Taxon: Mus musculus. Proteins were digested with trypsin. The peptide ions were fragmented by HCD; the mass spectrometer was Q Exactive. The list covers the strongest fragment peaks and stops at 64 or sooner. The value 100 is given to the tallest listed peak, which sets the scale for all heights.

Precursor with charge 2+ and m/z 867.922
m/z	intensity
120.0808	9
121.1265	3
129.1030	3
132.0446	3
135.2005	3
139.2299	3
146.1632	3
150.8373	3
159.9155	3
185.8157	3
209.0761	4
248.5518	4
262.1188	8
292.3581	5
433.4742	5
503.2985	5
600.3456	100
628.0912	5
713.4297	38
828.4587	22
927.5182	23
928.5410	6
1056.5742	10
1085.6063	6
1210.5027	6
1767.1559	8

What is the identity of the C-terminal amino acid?
Arginine, written R.

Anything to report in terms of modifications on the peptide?
No reportable modification.

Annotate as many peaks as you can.
600.35: y5
713.43: y6
927.52: y8
828.46: y7
1056.57: y9
120.08: Imm-F
262.12: b2
503.30: y4

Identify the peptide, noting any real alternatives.
  FNSDTNEVDIPLNTR: confident, 99%

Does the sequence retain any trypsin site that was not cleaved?
None present.